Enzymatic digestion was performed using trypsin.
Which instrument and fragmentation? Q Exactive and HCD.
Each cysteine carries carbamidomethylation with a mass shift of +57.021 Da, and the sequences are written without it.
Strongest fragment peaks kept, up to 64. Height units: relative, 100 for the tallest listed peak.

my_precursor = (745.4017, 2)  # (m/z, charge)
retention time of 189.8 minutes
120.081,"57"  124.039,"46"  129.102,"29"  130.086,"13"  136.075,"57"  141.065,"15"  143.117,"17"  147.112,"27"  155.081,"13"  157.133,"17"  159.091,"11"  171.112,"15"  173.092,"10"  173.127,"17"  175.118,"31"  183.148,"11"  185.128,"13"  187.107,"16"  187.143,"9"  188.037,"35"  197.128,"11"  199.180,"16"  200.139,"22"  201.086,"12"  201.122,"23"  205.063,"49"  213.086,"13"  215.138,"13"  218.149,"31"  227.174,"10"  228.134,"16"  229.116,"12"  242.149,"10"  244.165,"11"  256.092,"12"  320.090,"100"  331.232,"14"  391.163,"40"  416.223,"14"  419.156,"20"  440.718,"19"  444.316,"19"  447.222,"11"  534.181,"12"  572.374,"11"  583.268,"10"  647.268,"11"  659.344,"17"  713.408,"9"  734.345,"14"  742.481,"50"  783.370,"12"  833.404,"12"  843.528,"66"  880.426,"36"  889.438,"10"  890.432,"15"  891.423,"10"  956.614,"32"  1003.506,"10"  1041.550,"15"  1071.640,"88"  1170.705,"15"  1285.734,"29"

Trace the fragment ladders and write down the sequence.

The precursor's neutral mass is 1488.789 Da, given m/z 745.4017 and charge 2+.

Beginning at water plus a proton (19.018), read the y ions from the C-terminus:
y1 147.112: +128.094 = K
y2 218.149: +71.037 = A
y3 331.232: +113.083 = L/I
y4 444.316: +113.084 = L/I
y5 572.374: +128.058 = Q
y7 742.481: +170.107 = a gap consistent with A + V, or G + L/I
y8 843.528: +101.047 = T
y9 956.614: +113.086 = L/I
y10 1071.640: +115.026 = D
y11 1170.705: +99.065 = V
y12 1285.734: +115.029 = D
End of the y ladder to MH+: 204.06 = a gap consistent with G + M(+15.99)

b ladder as read from the N-terminus, with a proton (1.007) as the base:
b2 205.063: +204.056 = a gap consistent with G + M(+15.99)
b3 320.090: +115.027 = D
b4 419.156: +99.066 = V
b5 534.181: +115.025 = D
b6 647.268: +113.087 = L/I

What the steps support is {204.056}DVDLT{170.107}QLLAK; they leave the rest open. Leu and Ile weigh the same, so both are written L.

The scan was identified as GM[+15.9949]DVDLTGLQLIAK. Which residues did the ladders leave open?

204.056: GM[+15.9949], 204.057 by calculation
170.107: GL, 170.106 by calculation
Peptide mass: 1488.786 Da (calculated).

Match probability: 99%
Peaks accounted for: y1-H2O 129.102, y1-NH3 130.086, b2-CH4SO 141.065, internal-GL-CO 143.117, y1 147.112, internal-IA-CO 157.133, internal-GL 171.112, internal-IA 185.128, internal-LT-CO 187.143, internal-LT-H2O 197.128, internal-LI-CO 199.180, y2-H2O 200.139, y2-NH3 201.122, b2 205.063, internal-LT 215.138, y2 218.149, internal-LI 227.174, internal-DL 229.116, internal-LQ 242.149, b3-CH4SO 256.092, b3 320.090, y3 331.232, a4 391.163, b4 419.156, y4 444.316, b5 534.181, y5 572.374, b6-CH4SO 583.268, b6 647.268, y7 742.481, y8 843.528, y9 956.614, y10 1071.640, y11 1170.705, y12 1285.734